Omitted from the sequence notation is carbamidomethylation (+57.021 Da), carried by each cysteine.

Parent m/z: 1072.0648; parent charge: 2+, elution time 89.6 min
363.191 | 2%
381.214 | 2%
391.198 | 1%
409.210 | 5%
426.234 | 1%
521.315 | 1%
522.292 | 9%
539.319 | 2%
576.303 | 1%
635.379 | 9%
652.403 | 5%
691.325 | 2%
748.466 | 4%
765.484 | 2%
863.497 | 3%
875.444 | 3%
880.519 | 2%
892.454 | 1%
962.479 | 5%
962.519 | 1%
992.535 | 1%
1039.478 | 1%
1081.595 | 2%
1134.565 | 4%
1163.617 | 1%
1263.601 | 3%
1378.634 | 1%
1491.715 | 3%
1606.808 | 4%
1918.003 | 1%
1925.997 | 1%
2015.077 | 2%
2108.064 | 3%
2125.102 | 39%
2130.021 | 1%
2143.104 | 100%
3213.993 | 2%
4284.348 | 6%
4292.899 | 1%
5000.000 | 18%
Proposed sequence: QPSILLLDEATSALDNVSEK (confident)
Chemical formula: C92H155N23O35
Error: +4.4 ppm
Cleavages seen: 13 of 19
Precursor neutral mass: 2142.115 Da
Stretches of unproven order: S3-I4, A10-T11, A13-L14, N16-V17, S18-K20
Assigned peaks:
2143.104: precursor
522.292: b5-NH3
635.379: b6-NH3
409.210: b4-NH3
652.403: b6
962.479: y9
748.466: b7-NH3
1134.565: y11
863.497: b8-NH3
1263.601: y12
875.444: y8
1491.715: y14
363.191: y3
539.319: b5
2015.077: y19
880.519: b8
691.325: y6
765.484: b7
426.234: b4
1378.634: y13
1918.003: y18
1163.617: b11-H2O
521.315: b5-H2O
576.303: y5
992.535: b9-NH3

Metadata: The sample was sourced from Adineta vaga. The sample: material: whole animal soluble protein extract. Enzyme used for proteolysis: trypsin. Instrument used: timsTOF Pro.